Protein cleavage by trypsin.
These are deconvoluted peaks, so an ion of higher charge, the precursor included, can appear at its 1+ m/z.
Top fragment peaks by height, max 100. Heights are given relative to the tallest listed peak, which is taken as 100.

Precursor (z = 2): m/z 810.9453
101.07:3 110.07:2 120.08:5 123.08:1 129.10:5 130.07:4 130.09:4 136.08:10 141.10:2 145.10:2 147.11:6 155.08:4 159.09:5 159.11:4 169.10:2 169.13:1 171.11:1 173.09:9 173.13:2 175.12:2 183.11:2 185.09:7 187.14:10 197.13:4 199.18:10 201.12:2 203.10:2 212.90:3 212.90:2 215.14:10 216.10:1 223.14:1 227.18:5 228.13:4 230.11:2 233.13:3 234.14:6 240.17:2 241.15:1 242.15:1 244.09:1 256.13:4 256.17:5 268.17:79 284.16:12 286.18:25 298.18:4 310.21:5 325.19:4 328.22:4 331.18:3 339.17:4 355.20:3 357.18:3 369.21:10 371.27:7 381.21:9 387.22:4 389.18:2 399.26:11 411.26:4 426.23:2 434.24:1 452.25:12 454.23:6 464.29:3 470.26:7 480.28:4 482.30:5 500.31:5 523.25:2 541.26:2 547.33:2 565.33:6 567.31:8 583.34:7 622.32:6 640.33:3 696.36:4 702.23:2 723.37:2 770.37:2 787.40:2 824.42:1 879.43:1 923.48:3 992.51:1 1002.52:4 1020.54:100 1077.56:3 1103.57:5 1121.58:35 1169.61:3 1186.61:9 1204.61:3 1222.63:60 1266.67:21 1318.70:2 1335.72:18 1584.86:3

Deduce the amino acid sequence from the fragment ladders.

With m/z 810.9453 and charge 2+, the precursor has a neutral mass of 1619.876 Da.

y series, read from the C-terminus, beginning at water plus a proton (19.018):
y1 147.11: +128.09 = K
y2 234.14: +87.03 = S
y3 381.21: +147.07 = F
y4 480.28: +99.07 = V
y5 567.31: +87.03 = S
y6 696.36: +129.05 = E
y8 923.48: +227.12 = possibly A + R, or L/I + N, or Q + V (order not shown)
y9 1020.54: +97.06 = P
y10 1121.58: +101.04 = T
y11 1222.63: +101.05 = T
y12 1335.72: +113.09 = L/I
What is left from the last y ion to MH+: 285.16 = possibly E + R, or V + W (order not shown)

From the N-terminus, the b series, with one proton (1.007) as its origin:
b2 173.09: +172.08 = possibly A + T (order not shown)
b3 286.18: +113.09 = L/I
b4 399.26: +113.08 = L/I
b5 500.31: +101.05 = T

Together the steps give <172.08>LLTTP<227.12>ESVFSK, with each open stretch written as its mass. Leu and Ile weigh the same, so both are written L.

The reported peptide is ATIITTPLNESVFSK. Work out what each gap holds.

- AT: calculated 172.085, observed 172.08
- LN: calculated 227.127, observed 227.12
The whole peptide comes to 1619.877 Da, against 1619.876 measured.

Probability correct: 0.99
Fragment assignments: 120.08 immonium F; 129.10 y1-H2O; 130.09 y1-NH3; 145.10 a2; 147.11 y1; 155.08 b2-H2O; 173.09 b2; 185.09 internal TT-H2O; 187.14 internal TI-CO; 197.13 internal TI-H2O; 199.18 internal II-CO; 203.10 internal TT; 215.14 internal TI; 216.10 internal NE-CO; 227.18 internal II; 228.13 internal LN; 234.14 y2; 244.09 internal NE; 268.17 b3-H2O; 286.18 b3; 310.21 internal TII-H2O; 325.19 internal PLN; 328.22 internal TII; 339.17 internal LNE-H2O; 357.18 internal LNE; 371.27 a4; 381.21 y3; 399.26 b4; 426.23 internal TPLN; 454.23 internal PLNE; 480.28 y4; 482.30 b5-H2O; 500.31 b5; 541.26 internal PLNES; 567.31 y5; 583.34 b6-H2O; 640.33 internal PLNESV; 696.36 y6; 923.48 y8; 1002.52 y9-H2O; 1020.54 y9; 1103.57 y10-H2O; 1121.58 y10; 1204.61 y11-H2O; 1222.63 y11; 1335.72 y12